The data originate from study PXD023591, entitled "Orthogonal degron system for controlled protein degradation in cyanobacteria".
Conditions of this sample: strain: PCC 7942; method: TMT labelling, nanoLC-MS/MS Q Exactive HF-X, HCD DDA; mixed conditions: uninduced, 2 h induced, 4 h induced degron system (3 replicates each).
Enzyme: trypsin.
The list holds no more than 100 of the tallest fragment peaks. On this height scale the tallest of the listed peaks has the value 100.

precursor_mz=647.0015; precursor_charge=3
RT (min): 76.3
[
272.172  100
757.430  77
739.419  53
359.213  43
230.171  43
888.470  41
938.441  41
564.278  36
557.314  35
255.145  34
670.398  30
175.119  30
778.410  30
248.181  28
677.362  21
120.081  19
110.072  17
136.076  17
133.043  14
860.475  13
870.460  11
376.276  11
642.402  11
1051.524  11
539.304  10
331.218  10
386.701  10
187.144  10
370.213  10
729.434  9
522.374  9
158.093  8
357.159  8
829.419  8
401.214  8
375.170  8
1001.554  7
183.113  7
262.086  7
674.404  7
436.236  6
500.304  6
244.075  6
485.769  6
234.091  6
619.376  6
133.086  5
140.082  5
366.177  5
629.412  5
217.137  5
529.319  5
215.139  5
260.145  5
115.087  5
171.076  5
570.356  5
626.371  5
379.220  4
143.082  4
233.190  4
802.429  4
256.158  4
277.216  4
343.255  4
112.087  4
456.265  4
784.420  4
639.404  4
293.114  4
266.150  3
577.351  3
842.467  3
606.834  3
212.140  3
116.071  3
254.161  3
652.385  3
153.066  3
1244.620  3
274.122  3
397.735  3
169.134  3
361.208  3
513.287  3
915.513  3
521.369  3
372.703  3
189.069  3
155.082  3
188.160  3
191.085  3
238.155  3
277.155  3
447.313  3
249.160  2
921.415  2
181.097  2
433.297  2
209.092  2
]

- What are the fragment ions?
  175.119 y1 +R
272.172 y2 +P
401.214 y3 +E
564.278 y4 +Y
677.362 y5 +I
778.410 y6 +T
938.441 y7 +C[Carbamidomethyl]
1051.524 y8 +I
359.213 b1 +[TMT6plex]-E
456.265 b2 +P
557.314 b3 +T
670.398 b4 +L
757.430 b5 +S
888.470 b6 +M
1001.554 b7 +I
158.093 y1-NH3
254.161 y2-H2O
255.145 y2-NH3
921.415 y7-NH3
539.304 b3-H2O
652.385 b4-H2O
739.419 b5-H2O
870.460 b6-H2O
1244.620 b9-H2O
331.218 a1
529.319 a3
642.402 a4
729.434 a5
860.475 a6
187.144 int. TL-CO
215.139 int. TL
234.091 int. C[Carbamidomethyl]T-CO
244.075 int. C[Carbamidomethyl]T-H2O
249.160 int. IY-CO
262.086 int. C[Carbamidomethyl]T
274.122 int. IC[Carbamidomethyl]
277.155 int. IY
293.114 int. YE
357.159 int. IC[Carbamidomethyl]T-H2O
375.170 int. IC[Carbamidomethyl]T
112.087 immonium R-NH3
133.043 immonium C(cam)
136.076 immonium Y
230.171 cleaved tag

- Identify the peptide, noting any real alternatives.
  [TMT6plex]-EPTLSMIC[Carbamidomethyl]TIYEPR
ID confidence: confident, 99%

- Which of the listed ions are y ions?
  y1, y2, y3, y4, y5, y6, y7 and y8.

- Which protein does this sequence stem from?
  Glutamine synthetase (Synpcc7942_2156, Q31L83), residues 85 to 98; number of other genes with the same peptide: 2.

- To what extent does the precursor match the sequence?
  The theoretical value, m/z 647.0004, yields a relative error of +1.7 ppm.

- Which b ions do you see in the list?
  b1, b2, b3, b4, b5, b6 and b7.